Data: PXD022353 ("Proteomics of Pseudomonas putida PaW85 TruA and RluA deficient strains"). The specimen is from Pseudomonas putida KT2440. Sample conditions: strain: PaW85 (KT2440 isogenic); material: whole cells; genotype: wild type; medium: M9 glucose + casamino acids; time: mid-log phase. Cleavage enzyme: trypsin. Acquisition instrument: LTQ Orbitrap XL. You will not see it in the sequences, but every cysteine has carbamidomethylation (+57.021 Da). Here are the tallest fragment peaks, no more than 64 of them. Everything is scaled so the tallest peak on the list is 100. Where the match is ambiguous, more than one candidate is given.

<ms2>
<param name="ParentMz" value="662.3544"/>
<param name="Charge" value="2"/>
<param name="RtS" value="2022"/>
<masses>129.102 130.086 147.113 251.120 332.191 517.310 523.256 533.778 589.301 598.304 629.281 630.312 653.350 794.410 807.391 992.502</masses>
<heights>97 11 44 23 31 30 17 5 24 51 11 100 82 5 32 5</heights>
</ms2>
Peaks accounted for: {"y1-H2O": 129.10, "y1-NH3": 130.09, "y1": 147.11, "y3": 332.19, "y5": 517.31, "y10(2+)": 533.78, "b11(2+)": 589.30, "precursor-H2O(2+)": 653.35, "b7": 807.39, "b9": 992.50}
Candidate: TRTLGYDGKGQK - 0.90
Formula: C56H94N18O19
Monoisotopic mass: 1322.6943 Da
Backbone bonds with an ion: 4 of 11
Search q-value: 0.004
Source protein: N5-carboxyaminoimidazole ribonucleotide synthase (purK, Q88C48)
Organism: Pseudomonas putida
Measured neutral mass: 1322.694 Da